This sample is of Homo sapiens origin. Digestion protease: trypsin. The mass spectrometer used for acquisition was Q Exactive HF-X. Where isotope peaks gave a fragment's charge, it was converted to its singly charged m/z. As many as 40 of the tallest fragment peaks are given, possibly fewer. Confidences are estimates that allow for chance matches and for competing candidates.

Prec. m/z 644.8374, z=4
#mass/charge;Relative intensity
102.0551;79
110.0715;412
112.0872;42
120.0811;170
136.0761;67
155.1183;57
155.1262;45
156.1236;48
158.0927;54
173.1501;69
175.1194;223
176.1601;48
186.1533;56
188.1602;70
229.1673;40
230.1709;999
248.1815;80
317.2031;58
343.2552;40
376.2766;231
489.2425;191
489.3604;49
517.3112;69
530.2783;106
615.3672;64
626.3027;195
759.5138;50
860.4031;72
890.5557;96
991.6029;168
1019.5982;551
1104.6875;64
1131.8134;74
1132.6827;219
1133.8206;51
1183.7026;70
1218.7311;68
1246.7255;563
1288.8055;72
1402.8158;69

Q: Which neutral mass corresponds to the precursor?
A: Computed: 2575.320 Da. Method: (m/z − 1.00728) × 4.

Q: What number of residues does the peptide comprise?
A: The peptide is 19 residues long.

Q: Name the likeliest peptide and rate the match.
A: (tmt)-AK(tmt)TMELNVGNEASFHGQER
Assignment confidence: firm, 99%
Close rivals: none

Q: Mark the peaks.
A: {"175.1194": "y1+", "489.2425": "y4+", "626.3027": "y5+", "860.4031": "y7+", "759.5138": "b3+", "890.5557": "b4+", "1019.5982": "b5+", "1132.6827": "b6+", "1246.7255": "b7+", "1402.8158": "b9+", "158.0927": "y1-NH3+", "991.6029": "a5+", "1104.6875": "a6+", "1218.7311": "a7+", "102.0551": "imm E", "110.0715": "imm H", "112.0872": "imm R-NH3", "120.0811": "imm F", "230.1709": "tag ion"}

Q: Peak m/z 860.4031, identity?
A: The ion y7+ gives the peak at m/z 860.4031; it corresponds to the last 7 residues (SFHGQER), charge 1+.

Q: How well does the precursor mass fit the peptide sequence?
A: m/z calculated: 644.8377. Resulting error: -0.5 ppm.

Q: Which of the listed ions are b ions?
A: b3, b4, b5, b6, b7 and b9.

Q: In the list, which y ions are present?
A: y1, y4, y5 and y7.